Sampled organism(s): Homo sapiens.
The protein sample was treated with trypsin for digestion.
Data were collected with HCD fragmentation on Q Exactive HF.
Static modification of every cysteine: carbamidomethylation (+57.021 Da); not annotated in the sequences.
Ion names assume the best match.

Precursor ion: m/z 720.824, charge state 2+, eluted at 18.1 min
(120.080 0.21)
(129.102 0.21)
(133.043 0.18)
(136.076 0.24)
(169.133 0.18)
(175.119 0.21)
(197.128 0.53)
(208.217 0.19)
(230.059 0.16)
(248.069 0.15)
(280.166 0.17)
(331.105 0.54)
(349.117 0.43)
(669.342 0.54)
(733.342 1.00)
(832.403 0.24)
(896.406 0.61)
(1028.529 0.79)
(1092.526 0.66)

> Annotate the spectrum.
133.043 a1, 136.076 imm(Y), 169.133 int. PV-CO, 175.119 y1, 197.128 int. PV, 230.059 b2-H2O, 248.069 b2, 331.105 b3-H2O, 349.117 b3, 669.342 y5-CH4SO, 733.342 y5, 832.403 y6-CH4SO, 896.406 y6, 1028.529 y8-CH4SO, 1092.526 y8

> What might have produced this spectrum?
CSTPVYPWM(ox)QR
Est. probability: 98%
Alternative assignments: none in contention

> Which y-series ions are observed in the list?
y1, y5, y6 and y8.

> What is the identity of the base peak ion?
That peak, m/z 733.342, is y5: the last 5 residues (PWMQR), charge 1+.

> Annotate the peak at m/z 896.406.
At m/z 896.406: y6, corresponding to the last 6 residues (YPWMQR), charge 1+.

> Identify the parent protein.
Homeobox protein Hox-B6 (HOXB6, P17509), residues 123 to 133.